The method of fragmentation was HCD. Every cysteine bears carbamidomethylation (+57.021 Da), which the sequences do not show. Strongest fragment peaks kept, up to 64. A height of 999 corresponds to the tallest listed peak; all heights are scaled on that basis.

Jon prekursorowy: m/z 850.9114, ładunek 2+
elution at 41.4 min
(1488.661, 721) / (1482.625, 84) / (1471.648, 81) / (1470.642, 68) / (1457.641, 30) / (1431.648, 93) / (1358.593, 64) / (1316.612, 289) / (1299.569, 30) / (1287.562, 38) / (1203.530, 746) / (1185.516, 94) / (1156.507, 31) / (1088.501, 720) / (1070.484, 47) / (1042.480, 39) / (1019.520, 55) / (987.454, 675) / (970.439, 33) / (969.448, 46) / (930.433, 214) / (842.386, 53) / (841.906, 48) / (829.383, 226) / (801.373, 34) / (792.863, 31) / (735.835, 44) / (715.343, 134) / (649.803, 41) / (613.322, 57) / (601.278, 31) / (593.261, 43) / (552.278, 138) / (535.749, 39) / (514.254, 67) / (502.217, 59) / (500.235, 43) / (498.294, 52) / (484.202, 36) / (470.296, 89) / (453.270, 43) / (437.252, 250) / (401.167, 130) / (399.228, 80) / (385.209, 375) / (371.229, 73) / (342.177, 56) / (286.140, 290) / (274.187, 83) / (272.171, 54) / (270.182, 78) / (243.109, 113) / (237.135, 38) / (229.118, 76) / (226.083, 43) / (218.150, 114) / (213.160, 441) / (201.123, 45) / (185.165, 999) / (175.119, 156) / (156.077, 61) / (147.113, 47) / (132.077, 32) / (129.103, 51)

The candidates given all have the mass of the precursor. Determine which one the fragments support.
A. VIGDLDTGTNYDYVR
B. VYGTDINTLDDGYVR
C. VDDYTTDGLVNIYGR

Candidate A. Match counts for b and y ions: 19 for A, 4 for B and 2 for C.

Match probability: 99%
Interpreted peaks: y(1) +R = 175.12 | y(2) +V = 274.19 | y(3) +Y = 437.25 | y(4) +D = 552.28 | y(5) +Y = 715.34 | y(6) +N = 829.38 | y(7) +T = 930.43 | y(8) +G = 987.45 | y(9) +T = 1088.50 | y(10) +D = 1203.53 | y(11) +L = 1316.61 | y(12) +D = 1431.65 | y(13) +G = 1488.66 | y(14)++ +I = 801.37 | b(2) +VI = 213.16 | b(3) +G = 270.18 | b(4) +D = 385.21 | b(5) +L = 498.29 | b(6) +D = 613.32 | y(9)-H2O = 1070.48 | y(9)-H2O++ = 535.75 | y(10)-H2O = 1185.52 | y(10)-H2O++ = 593.26 | y(11)-H2O++ = 649.80 | y(13)-H2O = 1470.64 | y(13)-NH3 = 1471.65 | y(13)-H2O++ = 735.84 | y(14)-NH3++ = 792.86 | b(10)-NH3 = 969.45 | a(2) = 185.17 | a(5) = 470.30 | prec-H2O++ = 841.91 | int DL-CO = 201.12 | int DL = 229.12 | int IGD = 286.14 | int GDLD = 401.17